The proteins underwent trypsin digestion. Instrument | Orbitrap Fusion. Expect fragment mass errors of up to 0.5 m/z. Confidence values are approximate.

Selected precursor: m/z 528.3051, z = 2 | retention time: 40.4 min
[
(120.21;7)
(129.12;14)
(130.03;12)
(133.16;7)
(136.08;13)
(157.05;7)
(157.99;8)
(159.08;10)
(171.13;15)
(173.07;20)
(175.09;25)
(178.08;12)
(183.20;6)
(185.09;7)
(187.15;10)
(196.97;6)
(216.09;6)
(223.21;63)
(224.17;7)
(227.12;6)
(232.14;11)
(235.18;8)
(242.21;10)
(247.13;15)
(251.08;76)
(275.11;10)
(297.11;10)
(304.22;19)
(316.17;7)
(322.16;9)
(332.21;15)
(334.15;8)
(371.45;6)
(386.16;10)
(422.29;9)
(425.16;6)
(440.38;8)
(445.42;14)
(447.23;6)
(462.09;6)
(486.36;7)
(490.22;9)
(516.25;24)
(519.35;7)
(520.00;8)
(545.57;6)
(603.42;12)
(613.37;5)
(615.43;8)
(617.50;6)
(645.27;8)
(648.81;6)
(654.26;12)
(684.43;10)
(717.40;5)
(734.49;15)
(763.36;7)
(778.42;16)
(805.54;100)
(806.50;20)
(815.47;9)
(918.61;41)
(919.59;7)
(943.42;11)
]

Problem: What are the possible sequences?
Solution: HLAMLTTLR
Reliability: 0.99

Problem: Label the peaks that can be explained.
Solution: 175.09: y1, 223.21: a2, 251.08: b2, 304.22: b3-H2O, 322.16: b3, 490.22: y4, 519.35: parent-H2O 2+, 603.42: y5, 717.40: y6-NH3, 734.49: y6, 805.54: y7, 806.50: y7 isotope, 918.61: y8, 919.59: y8 isotope